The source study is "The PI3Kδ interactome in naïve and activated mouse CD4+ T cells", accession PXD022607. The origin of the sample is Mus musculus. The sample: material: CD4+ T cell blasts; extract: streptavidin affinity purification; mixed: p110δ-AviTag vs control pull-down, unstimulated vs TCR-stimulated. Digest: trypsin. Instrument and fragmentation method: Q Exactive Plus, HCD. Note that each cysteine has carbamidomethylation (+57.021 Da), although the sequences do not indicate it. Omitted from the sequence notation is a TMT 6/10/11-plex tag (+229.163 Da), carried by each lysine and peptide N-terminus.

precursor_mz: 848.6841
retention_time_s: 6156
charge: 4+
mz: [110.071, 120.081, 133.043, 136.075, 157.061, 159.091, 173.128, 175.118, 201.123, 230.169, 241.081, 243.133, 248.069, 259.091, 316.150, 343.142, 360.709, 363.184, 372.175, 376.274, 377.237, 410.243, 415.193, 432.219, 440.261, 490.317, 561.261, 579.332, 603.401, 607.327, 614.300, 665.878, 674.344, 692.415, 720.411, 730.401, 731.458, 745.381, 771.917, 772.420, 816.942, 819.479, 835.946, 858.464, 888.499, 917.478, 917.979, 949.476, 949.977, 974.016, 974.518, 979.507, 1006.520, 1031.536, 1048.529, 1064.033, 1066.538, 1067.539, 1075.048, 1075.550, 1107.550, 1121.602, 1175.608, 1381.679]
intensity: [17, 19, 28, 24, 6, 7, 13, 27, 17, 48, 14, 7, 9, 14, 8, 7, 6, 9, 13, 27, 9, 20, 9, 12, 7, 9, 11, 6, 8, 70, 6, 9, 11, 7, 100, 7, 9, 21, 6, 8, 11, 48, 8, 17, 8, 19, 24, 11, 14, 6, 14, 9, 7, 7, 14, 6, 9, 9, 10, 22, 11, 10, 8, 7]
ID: FTELVCSLSDIYQM[+15.9949]EKDIAIEQER
Estimated confidence: 99%
Chemical formula: C142[13C]8H241N33[15N]2O49S2
Calculated mass: 3390.7093 Da
Precursor mass error: -0.6 ppm
Protein match: Protein-tyrosine kinase 2-beta (Ptk2b, Q9QVP9)
Location: 672-695
Species: Mus musculus
Peaks accounted for: {"120.081": "imm. F", "133.043": "imm. C(cam)", "136.075": "imm. Y", "173.128": "internal SL-28", "175.118": "y1", "201.123": "internal SL", "230.169": "tag ion", "243.133": "internal EL", "248.069": "internal CS", "316.150": "internal LSD", "377.237": "b1", "415.193": "y3-17", "432.219": "y3", "561.261": "y4", "579.332": "a3", "607.327": "b3", "665.878": "y9^2", "674.344": "y5", "692.415": "a4", "720.411": "b4", "730.401": "y10^2", "745.381": "y6", "819.479": "b5", "858.464": "y7", "917.478": "y13-64^2", "917.979": "y13-64^2 isotope", "949.476": "y13^2", "949.977": "y13^2 isotope", "979.507": "b6", "1048.529": "b7-18", "1066.538": "b7", "1067.539": "b7 isotope", "1381.679": "b10"}